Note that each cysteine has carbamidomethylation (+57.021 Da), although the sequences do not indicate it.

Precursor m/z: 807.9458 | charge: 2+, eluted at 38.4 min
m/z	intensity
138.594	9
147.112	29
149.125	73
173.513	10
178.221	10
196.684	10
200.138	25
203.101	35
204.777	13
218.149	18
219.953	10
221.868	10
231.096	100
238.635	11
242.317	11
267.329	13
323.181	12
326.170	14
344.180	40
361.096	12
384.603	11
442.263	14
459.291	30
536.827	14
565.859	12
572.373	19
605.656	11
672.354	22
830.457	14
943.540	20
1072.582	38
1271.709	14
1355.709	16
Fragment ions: 147.112 is y1 | 200.138 is y2-H2O | 203.101 is a2 | 218.149 is y2 | 231.096 is b2 | 326.170 is b3-H2O | 344.180 is b3 | 442.263 is y5-NH3 | 459.291 is y5 | 572.373 is y6 | 672.354 is b6 | 830.457 is y8 | 943.540 is y9 | 1072.582 is y10 | 1271.709 is y12
Potential peptides: {"TEIAKELEEIGALAK": "almost certain, 99%"}
Calculated monoisotopic mass: 1613.8876 Da | Precursor error: -6.5 ppm | Intensity explained: 62% | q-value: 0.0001 | Protein: Valine--tRNA ligase (valS, A5FHM0) | Location: 318-332 | Species: Flavobacterium johnsoniae | Observed mass: 1613.877 Da | Order not shown by the fragments: T1-E2, A4-K5, G11-L13

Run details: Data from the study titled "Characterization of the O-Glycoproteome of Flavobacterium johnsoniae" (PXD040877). In terms of species, the sample is from Flavobacterium johnsoniae UW101. Sample conditions: strain: UW101; material: soluble fraction; extract: SDS-PAGE gel bands, trypsin digest. Protein digestion was performed with trypsin. The instrument in this experiment was Orbitrap Fusion Lumos.